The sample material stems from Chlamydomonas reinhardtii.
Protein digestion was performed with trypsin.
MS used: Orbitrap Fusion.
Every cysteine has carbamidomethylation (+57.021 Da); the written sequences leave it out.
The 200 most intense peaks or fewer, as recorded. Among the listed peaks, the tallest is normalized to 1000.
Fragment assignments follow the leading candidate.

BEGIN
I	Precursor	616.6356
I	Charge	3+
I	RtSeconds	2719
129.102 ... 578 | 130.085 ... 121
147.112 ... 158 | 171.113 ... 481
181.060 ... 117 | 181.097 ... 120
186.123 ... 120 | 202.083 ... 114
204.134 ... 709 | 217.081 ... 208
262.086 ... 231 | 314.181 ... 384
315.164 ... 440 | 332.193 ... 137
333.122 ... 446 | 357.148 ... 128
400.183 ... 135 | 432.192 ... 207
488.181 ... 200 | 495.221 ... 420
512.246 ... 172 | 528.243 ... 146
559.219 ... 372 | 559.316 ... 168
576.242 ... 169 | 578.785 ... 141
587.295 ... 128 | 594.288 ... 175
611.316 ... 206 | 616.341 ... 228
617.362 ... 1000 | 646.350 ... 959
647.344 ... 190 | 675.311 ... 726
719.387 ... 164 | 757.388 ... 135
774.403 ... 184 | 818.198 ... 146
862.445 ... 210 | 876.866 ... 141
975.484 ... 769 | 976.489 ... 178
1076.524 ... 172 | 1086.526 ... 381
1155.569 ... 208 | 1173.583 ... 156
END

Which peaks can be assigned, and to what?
{"129.102": "y(1)-18", "130.085": "y(1)-17", "147.112": "y(1)", "171.113": "int. AV", "186.123": "y(2)-18", "202.083": "int. SN", "204.134": "y(2)", "262.086": "int. NM(ox)", "314.181": "y(3)-18", "315.164": "y(3)-17", "332.193": "y(3)", "333.122": "int. NM(ox)A", "400.183": "int. PTGGS", "432.192": "int. VNM(ox)A", "488.181": "b(5)-17", "512.246": "b(6)-64", "528.243": "int. PTGGSQ", "559.219": "b(6)-17", "559.316": "y(5)", "576.242": "b(6)", "578.785": "y(12)-17^2", "587.295": "y(12)^2", "611.316": "b(7)-64", "646.350": "y(6)", "675.311": "b(7)", "757.388": "y(7)-17", "774.403": "y(7)", "975.484": "y(10)", "976.489": "y(10) iso1", "1076.524": "y(11)", "1155.569": "y(12)-18", "1173.583": "y(12)"}

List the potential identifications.
SGVNM(ox)AVPTGGSQSNIQGK - near certain